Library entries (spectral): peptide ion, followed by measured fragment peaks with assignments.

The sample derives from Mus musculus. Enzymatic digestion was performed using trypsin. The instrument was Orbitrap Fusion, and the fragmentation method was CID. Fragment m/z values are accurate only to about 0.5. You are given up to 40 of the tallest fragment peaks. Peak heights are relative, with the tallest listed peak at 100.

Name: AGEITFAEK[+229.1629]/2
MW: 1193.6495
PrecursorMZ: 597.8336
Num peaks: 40
258.38 13 b3
341.40 5
343.36 7 a4
371.40 15 b4
376.46 55 y1
377.39 9 y1 iso1
454.45 14 b5-H2O
469.76 9 y6++
472.39 21 b5
473.59 7
479.12 5
488.42 15 y2-NH3
489.51 4 y2-NH3 iso1
505.45 71 y2
506.50 11 y2 iso1
559.40 5 y3-NH3
565.47 4
574.47 5
575.42 5
576.44 100 y3
577.50 24 y3 iso1
580.40 14
583.25 6
589.04 38 p-H2O++
601.40 14 b6-H2O
602.43 5 b6-H2O iso1
619.41 27 b6
620.45 8 b6 iso1
672.36 15 b7-H2O
673.43 7 b7-H2O iso1
690.33 26 b7
691.34 9 b7 iso1
723.41 58 y4
724.41 16 y4 iso1
801.35 7 b8-H2O
819.38 24 b8
820.48 8 b8 iso1
824.47 54 y5
825.53 15 y5 iso1
937.61 4 y6
Probability: 99%